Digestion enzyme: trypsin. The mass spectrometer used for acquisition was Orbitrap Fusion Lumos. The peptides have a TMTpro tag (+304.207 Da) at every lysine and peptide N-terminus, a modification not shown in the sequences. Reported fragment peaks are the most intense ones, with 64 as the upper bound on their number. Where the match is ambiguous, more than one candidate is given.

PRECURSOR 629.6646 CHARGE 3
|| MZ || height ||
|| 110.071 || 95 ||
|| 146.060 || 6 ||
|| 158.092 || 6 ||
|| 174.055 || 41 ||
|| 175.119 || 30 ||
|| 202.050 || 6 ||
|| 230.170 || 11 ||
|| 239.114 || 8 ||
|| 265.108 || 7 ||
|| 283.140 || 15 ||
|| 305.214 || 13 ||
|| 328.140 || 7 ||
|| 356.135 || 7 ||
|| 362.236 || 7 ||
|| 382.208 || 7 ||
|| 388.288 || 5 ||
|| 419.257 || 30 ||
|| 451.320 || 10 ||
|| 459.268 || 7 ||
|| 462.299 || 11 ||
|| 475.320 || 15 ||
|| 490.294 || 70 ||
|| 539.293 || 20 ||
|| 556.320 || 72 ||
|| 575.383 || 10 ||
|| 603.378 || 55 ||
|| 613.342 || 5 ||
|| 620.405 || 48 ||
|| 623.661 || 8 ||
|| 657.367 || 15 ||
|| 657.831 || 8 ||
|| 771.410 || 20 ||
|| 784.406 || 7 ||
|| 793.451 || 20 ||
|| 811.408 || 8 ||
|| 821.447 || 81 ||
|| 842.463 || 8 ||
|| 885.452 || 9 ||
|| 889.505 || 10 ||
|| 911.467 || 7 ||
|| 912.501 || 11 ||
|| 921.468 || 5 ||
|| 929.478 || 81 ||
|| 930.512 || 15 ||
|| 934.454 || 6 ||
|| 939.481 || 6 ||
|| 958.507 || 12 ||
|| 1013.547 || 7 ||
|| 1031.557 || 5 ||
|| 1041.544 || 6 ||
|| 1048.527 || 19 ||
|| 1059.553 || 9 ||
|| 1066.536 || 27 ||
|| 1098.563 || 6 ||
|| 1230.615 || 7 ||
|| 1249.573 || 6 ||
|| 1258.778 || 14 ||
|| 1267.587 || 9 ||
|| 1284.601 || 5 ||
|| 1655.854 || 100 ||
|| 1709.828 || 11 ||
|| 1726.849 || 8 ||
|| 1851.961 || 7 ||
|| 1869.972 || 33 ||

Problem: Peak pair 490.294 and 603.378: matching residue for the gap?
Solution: gap=113.084; residue=leucine or isoleucine (L/I); residue mass=113.084

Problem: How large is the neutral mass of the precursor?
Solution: Take the m/z, subtract 1.00728, multiply what remains by 3, and you get 1885.972 Da.

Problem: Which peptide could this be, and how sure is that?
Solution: NALW[Dioxidation]HTGNTPGQVR
Assignment confidence: 0.90
Alternative assignments: none found

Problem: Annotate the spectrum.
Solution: 110.071 (imm. H); 821.447 (b4); 929.478 (y9); 556.320 (y5); 490.294 (b2); 603.378 (b3); 175.119 (y1); 419.257 (b1); 1066.536 (y10); 771.410 (y7); 539.293 (y5-NH3); 793.451 (a4); 1048.527 (y10-H2O); 930.512 (a5); 283.140 (internal PGQ); 657.367 (y6); 305.214 (cleaved tag); 958.507 (b5); 462.299 (a2); 575.383 (a3); 1059.553 (b6); 1267.587 (y11-NH3); 623.661 (parent-H2O(3+)); 811.408 (y8-NH3); 239.114 (internal HT); 356.135 (internal W[Dioxidation]H); 382.208 (internal PGQV); 1230.615 (b8); 328.140 (internal W[Dioxidation]H-CO); 459.268 (y4); 911.467 (y9-H2O); 158.092 (y1-NH3); 1041.544 (b6-H2O); 1098.563 (b7-H2O); 1284.601 (y11); 1031.557 (a6)

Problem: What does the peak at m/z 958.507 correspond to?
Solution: The peak at m/z 958.507 is the ion b5, which here means the first 5 residues (NALWH), charge 1+.

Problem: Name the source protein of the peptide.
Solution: Thrombospondin-1 (Thbs1, P35441), residues 1078 to 1091.

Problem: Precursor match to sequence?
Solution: Taking 629.6646 as the calculated m/z, the error equals 0.0 ppm.

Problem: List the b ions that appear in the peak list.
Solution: b1, b2, b3, b4, b5, b6 and b8.